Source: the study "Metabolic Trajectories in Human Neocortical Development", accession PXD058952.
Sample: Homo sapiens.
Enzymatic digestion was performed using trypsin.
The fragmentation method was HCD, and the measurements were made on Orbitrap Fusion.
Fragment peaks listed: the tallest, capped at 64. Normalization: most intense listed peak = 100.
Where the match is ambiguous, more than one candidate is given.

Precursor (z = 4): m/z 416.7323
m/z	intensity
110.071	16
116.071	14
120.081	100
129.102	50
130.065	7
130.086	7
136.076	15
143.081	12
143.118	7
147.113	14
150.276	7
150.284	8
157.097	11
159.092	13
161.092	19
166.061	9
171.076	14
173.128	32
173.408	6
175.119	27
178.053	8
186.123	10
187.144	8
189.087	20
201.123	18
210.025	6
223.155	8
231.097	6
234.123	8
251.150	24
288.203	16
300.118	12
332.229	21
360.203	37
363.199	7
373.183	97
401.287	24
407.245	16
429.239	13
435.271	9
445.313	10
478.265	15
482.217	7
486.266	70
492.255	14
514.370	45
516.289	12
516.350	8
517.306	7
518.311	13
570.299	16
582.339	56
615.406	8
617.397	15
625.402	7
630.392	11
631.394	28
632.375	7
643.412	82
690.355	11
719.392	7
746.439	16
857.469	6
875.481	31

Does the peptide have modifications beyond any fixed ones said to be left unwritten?
No.

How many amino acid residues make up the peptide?
Its length is 15 residues.

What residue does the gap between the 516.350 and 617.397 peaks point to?
Peak-to-peak difference 101.047; matches threonine (T), residue mass 101.048.

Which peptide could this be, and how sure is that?
RTDIFGVEETAIGKK, 0.99

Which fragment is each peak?
120.081 is imm F | 129.102 is y1-H2O+ | 130.086 is y1-NH3+ | 147.113 is y1+ | 332.229 is y3+ | 373.183 is b3+ | 429.239 is y8-H2O++ | 445.313 is y4+ | 486.266 is b4+ | 516.289 is y10++ | 516.350 is y5+ | 617.397 is y6+ | 690.355 is b6+ | 746.439 is y7+ | 857.469 is y8-H2O+ | 875.481 is y8+

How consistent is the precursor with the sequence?
The error is +3.6 ppm, given a calculated m/z of 416.7308.